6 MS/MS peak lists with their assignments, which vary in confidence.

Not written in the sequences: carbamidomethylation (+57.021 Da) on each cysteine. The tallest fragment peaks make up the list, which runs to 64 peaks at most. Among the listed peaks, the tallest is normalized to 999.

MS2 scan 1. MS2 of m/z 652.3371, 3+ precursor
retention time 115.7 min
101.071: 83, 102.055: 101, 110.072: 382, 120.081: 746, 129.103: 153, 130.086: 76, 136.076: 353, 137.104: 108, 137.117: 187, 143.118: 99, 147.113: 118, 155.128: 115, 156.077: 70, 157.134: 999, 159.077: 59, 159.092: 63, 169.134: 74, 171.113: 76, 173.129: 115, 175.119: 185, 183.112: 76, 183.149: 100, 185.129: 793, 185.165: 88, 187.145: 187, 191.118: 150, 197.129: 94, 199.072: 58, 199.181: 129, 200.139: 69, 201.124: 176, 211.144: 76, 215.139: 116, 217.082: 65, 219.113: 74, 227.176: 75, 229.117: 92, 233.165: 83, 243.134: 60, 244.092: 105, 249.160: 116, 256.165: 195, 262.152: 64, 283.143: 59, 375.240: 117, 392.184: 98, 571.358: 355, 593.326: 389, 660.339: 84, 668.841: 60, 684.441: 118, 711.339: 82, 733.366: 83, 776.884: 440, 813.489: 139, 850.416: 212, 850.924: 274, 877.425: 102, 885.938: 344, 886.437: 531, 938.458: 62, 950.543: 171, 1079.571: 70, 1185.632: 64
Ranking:
- ALAFSEQEEHELPVLSR: near certain
Annotation: [(175.119, "y(1)"), (262.152, "y(2)"), (375.240, "y(3)"), (571.358, "y(5)"), (684.441, "y(6)"), (813.489, "y(7)"), (950.543, "y(8)"), (668.841, "y(11) 2+"), (733.366, "y(12) 2+"), (776.884, "y(13) 2+"), (850.416, "y(14) 2+"), (885.938, "y(15) 2+"), (185.129, "b(2)"), (256.165, "b(3)"), (660.339, "y(11)-NH3 2+"), (877.425, "y(15)-NH3 2+"), (157.134, "a(2)"), (169.134, "internal-PV-CO"), (173.129, "internal-LS-CO"), (183.112, "internal-LS-H2O"), (183.149, "internal-LP-CO"), (191.118, "internal-AF-CO"), (197.129, "internal-PV"), (199.072, "internal-SE-H2O"), (201.124, "internal-LS"), (211.144, "internal-LP"), (215.139, "internal-EL-CO"), (217.082, "internal-SE"), (219.113, "internal-AF"), (243.134, "internal-EL"), (101.071, "immonium Q"), (102.055, "immonium E"), (110.072, "immonium H"), (120.081, "immonium F"), (850.924, "y(14) 2+ 13C"), (886.437, "y(15) 2+ 13C")]

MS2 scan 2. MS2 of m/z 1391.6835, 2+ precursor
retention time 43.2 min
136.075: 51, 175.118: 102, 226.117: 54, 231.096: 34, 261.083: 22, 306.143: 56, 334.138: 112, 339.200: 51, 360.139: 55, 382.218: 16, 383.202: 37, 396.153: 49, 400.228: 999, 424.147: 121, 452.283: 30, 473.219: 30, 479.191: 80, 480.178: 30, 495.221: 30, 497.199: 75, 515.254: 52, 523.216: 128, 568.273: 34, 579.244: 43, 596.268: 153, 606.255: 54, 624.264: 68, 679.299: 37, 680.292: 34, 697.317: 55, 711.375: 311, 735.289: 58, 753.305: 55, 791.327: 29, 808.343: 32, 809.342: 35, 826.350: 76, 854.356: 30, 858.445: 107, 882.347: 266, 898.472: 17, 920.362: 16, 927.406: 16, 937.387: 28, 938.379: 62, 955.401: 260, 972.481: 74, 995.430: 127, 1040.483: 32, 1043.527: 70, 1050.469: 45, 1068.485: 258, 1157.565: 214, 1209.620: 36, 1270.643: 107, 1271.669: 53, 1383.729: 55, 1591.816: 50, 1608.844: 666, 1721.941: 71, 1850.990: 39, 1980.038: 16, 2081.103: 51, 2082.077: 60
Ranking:
- (ac)-M(ox)YSYVTEELPQLINANFPVDPQR: very likely
Annotation: [(175.118, "y(1)"), (400.228, "y(3)"), (515.254, "y(4)"), (711.375, "y(6)"), (858.445, "y(7)"), (972.481, "y(8)"), (1043.527, "y(9)"), (1157.565, "y(10)"), (1270.643, "y(11)"), (1383.729, "y(12)"), (1608.844, "y(14)"), (1721.941, "y(15)"), (1850.990, "y(16)"), (1980.038, "y(17)"), (382.218, "y(3)-H2O"), (383.202, "y(3)-NH3"), (1591.816, "y(14)-NH3"), (226.117, "internal-PQ"), (231.096, "internal-TE"), (339.200, "internal-LPQ"), (360.139, "internal-TEE"), (452.283, "internal-LPQL"), (473.219, "internal-TEEL"), (136.075, "immonium Y")]

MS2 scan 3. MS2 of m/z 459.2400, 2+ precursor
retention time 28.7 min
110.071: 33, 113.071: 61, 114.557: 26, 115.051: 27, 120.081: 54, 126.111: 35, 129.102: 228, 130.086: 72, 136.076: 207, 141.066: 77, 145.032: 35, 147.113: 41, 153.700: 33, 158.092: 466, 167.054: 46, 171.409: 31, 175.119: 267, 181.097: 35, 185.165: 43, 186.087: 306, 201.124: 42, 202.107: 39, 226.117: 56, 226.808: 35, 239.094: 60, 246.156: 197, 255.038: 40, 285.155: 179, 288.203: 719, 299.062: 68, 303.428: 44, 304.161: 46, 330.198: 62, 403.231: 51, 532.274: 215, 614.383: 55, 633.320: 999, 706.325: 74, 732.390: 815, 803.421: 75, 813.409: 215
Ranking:
- NAVTEDLR: near certain
Annotation: [(175.119, "y(1)"), (288.203, "y(2)"), (403.231, "y(3)"), (532.274, "y(4)"), (633.320, "y(5)"), (732.390, "y(6)"), (803.421, "y(7)"), (186.087, "b(2)"), (285.155, "b(3)"), (158.092, "a(2)"), (201.124, "internal-VT")]

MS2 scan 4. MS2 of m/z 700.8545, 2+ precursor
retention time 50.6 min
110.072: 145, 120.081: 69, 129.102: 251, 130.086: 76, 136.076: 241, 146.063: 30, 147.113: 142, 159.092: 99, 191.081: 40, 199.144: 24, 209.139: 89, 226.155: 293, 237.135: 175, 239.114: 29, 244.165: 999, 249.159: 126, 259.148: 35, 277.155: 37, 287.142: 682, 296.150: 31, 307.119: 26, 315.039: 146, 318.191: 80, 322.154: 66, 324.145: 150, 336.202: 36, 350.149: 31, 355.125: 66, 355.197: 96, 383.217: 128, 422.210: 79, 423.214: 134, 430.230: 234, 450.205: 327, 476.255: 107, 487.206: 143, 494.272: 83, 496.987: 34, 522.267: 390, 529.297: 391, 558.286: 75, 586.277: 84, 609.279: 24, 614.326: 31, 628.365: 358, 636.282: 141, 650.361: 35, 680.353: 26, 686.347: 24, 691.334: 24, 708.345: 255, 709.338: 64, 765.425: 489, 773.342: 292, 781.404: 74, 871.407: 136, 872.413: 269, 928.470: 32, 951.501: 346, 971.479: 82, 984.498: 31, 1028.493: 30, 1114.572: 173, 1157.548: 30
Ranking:
- (ac)-MIYWHVVGEPK: near certain
Annotation: [(147.113, "y(1)"), (244.165, "y(2)"), (430.230, "y(4)"), (529.297, "y(5)"), (628.365, "y(6)"), (765.425, "y(7)"), (383.217, "y(7) 2+"), (951.501, "y(8)"), (476.255, "y(8) 2+"), (1114.572, "y(9)"), (614.326, "y(10) 2+"), (287.142, "b(2)"), (450.205, "b(3)"), (636.282, "b(4)"), (773.342, "b(5)"), (872.413, "b(6)"), (971.479, "b(7)"), (1028.493, "b(8)"), (1157.548, "b(9)"), (129.102, "y(1)-H2O"), (130.086, "y(1)-NH3"), (226.155, "y(2)-H2O"), (355.197, "y(3)-H2O"), (146.063, "a(1)"), (259.148, "a(2)"), (422.210, "a(3)"), (199.144, "internal-VV"), (209.139, "internal-HV-CO"), (237.135, "internal-HV"), (249.159, "internal-IY-CO"), (277.155, "internal-IY"), (296.150, "internal-WH-CO"), (322.154, "internal-YW-CO"), (324.145, "internal-WH"), (336.202, "internal-HVV"), (350.149, "internal-YW"), (423.214, "internal-WHV"), (487.206, "internal-YWH"), (586.277, "internal-YWHV"), (110.072, "immonium H"), (136.076, "immonium Y"), (159.092, "immonium W")]

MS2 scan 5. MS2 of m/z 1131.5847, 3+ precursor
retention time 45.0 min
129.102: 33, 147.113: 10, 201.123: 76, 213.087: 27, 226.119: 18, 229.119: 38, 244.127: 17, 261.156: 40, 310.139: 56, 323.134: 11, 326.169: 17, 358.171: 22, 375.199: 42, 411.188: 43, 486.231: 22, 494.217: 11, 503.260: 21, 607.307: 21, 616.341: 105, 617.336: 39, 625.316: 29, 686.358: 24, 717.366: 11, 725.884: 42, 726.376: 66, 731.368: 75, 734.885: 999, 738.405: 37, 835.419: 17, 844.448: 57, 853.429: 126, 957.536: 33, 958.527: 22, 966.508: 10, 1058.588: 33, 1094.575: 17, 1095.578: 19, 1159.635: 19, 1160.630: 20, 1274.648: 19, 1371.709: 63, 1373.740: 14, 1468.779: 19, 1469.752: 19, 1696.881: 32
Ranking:
- RVVQCSDLGLDKVPKDLPPDTTLLDLQNNK via the M+1 peak: toss-up
- RVVQ(deam)CSDLGLDKVPKDLPPDTTLLDLQNNK: long shot
Annotation under the best match: [(147.113, "y(1)"), (261.156, "y(2)"), (375.199, "y(3)"), (503.260, "y(4)"), (616.341, "y(5)"), (731.368, "y(6)"), (844.448, "y(7)"), (957.536, "y(8)"), (1058.588, "y(9)"), (1159.635, "y(10)"), (1274.648, "y(11)"), (1468.779, "y(13)"), (734.885, "y(13) 2+"), (1696.881, "y(15)"), (1371.709, "b(12)"), (686.358, "b(12) 2+"), (129.102, "y(1)-H2O"), (244.127, "y(2)-NH3"), (358.171, "y(3)-NH3"), (486.231, "y(4)-NH3"), (725.884, "y(13)-H2O 2+"), (726.376, "y(13)-NH3 2+"), (625.316, "b(5)-H2O"), (201.123, "internal-DL-CO"), (213.087, "internal-PD"), (229.119, "internal-DL"), (310.139, "internal-PPD"), (326.169, "internal-DLP"), (411.188, "internal-PPDT"), (1160.630, "y(10) 13C")]

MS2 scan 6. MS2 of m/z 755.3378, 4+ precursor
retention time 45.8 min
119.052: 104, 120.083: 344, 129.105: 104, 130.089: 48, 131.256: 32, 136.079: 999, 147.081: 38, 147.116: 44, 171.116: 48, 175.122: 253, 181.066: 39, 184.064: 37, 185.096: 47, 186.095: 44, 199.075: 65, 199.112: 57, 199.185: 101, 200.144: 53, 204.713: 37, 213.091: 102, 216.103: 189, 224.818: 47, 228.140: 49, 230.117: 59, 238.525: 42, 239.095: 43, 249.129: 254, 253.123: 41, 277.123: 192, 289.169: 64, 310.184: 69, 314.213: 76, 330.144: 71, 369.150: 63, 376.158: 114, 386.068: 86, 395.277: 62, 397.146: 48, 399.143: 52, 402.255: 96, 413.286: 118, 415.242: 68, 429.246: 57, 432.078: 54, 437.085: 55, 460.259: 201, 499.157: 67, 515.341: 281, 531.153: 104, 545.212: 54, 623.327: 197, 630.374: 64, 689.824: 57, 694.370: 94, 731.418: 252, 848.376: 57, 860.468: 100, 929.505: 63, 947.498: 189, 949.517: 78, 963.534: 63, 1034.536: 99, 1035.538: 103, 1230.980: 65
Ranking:
- GSQNIAEASSYAGEGYGAAQ(deam)ASSETDLLNR: long shot
- GSQN(deam)IAEASSYAGEGYGAAQASSETDLLNR: long shot
- GSQ(deam)NIAEASSYAGEGYGAAQASSETDLLNR: long shot
Annotation under the best match: [(175.122, "y(1)"), (731.418, "y(6)"), (947.498, "y(8)"), (369.150, "b(4)-H2O")]

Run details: Sampled organism(s): Homo sapiens. Precursors were fragmented using HCD.